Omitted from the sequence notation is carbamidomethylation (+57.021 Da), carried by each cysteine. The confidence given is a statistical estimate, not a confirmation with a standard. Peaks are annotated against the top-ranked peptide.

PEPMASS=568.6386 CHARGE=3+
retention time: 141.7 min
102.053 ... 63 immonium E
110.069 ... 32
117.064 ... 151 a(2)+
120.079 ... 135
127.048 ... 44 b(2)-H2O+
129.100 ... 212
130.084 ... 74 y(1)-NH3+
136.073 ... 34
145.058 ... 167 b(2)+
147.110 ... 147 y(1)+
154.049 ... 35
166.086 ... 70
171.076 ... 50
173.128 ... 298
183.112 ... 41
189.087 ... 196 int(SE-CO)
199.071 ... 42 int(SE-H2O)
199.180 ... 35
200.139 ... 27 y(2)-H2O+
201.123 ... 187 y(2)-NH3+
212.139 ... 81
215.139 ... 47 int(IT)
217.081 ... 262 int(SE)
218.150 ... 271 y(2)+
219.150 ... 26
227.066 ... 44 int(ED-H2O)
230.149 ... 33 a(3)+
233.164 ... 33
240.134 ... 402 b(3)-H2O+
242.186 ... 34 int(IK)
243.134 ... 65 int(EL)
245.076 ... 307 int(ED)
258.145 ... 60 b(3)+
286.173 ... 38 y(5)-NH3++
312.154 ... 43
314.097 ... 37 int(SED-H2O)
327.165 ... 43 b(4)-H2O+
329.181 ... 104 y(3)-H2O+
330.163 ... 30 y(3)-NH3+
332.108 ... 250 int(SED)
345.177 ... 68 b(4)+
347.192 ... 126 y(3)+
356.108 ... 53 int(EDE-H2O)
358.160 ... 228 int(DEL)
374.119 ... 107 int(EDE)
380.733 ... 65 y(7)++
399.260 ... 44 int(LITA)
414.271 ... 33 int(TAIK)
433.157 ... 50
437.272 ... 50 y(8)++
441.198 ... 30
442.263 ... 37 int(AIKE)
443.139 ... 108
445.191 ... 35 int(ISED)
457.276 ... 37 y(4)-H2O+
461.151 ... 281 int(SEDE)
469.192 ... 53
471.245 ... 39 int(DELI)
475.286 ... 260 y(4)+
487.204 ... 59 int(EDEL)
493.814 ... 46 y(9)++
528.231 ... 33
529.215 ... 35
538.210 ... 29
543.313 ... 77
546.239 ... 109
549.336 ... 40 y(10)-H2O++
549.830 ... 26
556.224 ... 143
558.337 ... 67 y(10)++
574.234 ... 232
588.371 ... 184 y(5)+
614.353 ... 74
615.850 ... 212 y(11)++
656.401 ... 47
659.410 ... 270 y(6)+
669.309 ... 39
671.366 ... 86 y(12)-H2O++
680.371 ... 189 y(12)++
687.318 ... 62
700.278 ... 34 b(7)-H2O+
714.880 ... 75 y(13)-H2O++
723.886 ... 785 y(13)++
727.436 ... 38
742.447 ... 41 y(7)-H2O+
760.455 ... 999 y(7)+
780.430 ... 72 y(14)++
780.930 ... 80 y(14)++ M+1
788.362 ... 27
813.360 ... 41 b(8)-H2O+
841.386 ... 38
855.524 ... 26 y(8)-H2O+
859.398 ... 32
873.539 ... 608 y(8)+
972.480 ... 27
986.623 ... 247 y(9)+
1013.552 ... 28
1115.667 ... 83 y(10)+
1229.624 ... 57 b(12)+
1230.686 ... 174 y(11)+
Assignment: GSISEDELITAIKEAK
Assignment confidence: 99%
Not ruled out: none close
Modified residues: none; Formula: C73H126N18O28; Protein match: Reticulon-1 (RTN1, Q16799); Protein's organism: Homo sapiens; Observed mass: 1702.894 Da

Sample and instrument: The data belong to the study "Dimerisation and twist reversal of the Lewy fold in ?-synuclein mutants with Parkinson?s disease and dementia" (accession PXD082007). The sample material stems from Homo sapiens. Sample conditions: material: brain; extract: sarkosyl-insoluble fraction; method: label-free LC-MS/MS, Q Exactive Plus. Protease for the digest: trypsin. The fragments were produced by HCD.